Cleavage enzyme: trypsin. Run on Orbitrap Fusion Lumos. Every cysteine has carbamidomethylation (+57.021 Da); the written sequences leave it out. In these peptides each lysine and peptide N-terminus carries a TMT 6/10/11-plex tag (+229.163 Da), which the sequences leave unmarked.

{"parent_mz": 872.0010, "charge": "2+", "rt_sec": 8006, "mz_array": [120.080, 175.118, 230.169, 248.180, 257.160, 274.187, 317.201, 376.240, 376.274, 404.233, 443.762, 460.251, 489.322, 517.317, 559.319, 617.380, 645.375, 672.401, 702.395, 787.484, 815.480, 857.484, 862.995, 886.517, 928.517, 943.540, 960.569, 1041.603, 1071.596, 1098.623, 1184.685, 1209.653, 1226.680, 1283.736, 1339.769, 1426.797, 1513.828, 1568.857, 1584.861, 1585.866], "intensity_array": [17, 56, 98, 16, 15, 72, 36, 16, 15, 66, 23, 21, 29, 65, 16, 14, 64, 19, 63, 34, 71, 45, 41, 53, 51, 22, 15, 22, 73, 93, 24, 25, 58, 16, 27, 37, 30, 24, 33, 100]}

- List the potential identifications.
  SSLQGLAGQIVGEVR (very high)

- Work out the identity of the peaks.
  175.118 [y1], 230.169 [cleaved tag], 257.160 [y2-NH3], 274.187 [y2], 317.201 [b1], 376.240 [a2], 404.233 [b2], 460.251 [y4], 489.322 [a3], 517.317 [b3], 559.319 [y5], 617.380 [a4], 645.375 [b4], 672.401 [y6], 702.395 [b5], 787.484 [a6], 815.480 [b6], 857.484 [y8], 862.995 [parent-H2O++], 886.517 [b7], 928.517 [y9], 943.540 [b8], 1041.603 [y10], 1071.596 [b9], 1098.623 [y11], 1184.685 [b10], 1209.653 [y12-NH3], 1226.680 [y12], 1339.769 [y13], 1426.797 [y14]

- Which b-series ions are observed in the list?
  b1, b2, b3, b4, b5, b6, b7, b8, b9 and b10.

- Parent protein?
  Regulator of microtubule dynamics protein 3 (RMDN3, A0ABI7XJ25), residues 113 to 127.

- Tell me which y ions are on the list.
  y1, y2, y4, y5, y6, y8, y9, y10, y11, y12, y13 and y14.

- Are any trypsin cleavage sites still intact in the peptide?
  None were missed.